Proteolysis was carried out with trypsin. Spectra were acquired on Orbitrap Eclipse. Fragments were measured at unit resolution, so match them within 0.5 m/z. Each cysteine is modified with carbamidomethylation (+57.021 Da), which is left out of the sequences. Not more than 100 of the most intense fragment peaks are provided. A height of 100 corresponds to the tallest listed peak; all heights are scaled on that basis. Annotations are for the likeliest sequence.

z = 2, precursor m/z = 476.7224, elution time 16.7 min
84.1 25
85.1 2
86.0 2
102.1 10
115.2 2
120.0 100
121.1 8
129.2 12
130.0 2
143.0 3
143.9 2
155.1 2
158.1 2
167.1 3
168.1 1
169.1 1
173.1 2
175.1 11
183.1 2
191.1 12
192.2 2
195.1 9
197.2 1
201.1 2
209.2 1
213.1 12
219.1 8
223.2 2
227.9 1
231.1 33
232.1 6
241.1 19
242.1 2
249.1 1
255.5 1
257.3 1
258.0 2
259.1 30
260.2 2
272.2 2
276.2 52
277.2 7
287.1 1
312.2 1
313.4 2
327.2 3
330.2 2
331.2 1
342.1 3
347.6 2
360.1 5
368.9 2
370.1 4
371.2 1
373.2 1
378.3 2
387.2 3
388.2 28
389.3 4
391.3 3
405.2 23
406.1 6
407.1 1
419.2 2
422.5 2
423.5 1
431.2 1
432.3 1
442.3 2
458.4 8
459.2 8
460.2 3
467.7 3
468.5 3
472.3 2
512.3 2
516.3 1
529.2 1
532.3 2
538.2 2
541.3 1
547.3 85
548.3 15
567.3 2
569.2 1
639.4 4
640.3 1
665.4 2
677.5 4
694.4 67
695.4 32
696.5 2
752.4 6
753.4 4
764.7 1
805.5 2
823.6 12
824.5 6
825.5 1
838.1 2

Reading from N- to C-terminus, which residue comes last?
R (arginine).

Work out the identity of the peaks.
175.1 = y1+ +R, 276.2 = y2+ +T, 405.2 = y3+ +E, 547.3 = y5+ +AA, 694.4 = y6+ +F, 823.6 = y7+ +E, 259.1 = b2+ +EE, 548.3 = b5+ +FAA, 158.1 = y1-NH3+, 387.2 = y3-H2O+, 458.4 = y4-H2O+, 241.1 = b2-H2O+, 388.2 = b3-H2O+, 102.1 = a1+, 231.1 = a2+, 378.3 = a3+, 120.0 = F immonium, 389.3 = b3-H2O+ 13C, 695.4 = y6+ 13C, 824.5 = y7+ 13C

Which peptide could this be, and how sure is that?
EEFAAETR (99%)